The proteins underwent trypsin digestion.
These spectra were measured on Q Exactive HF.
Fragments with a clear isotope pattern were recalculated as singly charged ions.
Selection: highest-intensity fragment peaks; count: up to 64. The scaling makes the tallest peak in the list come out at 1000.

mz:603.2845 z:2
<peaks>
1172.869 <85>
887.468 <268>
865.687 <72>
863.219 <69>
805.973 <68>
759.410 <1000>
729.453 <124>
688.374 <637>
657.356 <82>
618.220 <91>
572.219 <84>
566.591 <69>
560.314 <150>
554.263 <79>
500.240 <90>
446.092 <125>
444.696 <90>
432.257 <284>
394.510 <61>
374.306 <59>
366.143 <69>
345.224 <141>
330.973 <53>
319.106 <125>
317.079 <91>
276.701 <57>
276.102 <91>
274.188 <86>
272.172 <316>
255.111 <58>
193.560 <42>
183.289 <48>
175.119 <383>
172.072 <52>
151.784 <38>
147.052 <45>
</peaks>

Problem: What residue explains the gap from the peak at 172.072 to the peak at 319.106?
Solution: A difference of 147.034 is observed; it matches methionine (M) with oxidation, residue mass 147.035.

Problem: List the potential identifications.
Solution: GNM[Oxidation]QAQQSAVR
Certainty: strong, 90%
Competing matches: none

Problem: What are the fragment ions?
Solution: b2 172.072 | y1 175.119 | b3-CH4SO 255.111 | y2 274.188 | internal M[Oxidation]Q 276.102 | b3 319.106 | y3 345.224 | y4 432.257 | y5 560.314 | y6 688.374 | y7 759.410 | y8 887.468

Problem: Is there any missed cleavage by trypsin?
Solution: There are none.

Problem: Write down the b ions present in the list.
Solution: b2 and b3.

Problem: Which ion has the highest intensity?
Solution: m/z 759.410 is due to y7, that is, the last 7 residues (AQQSAVR), charge 1+.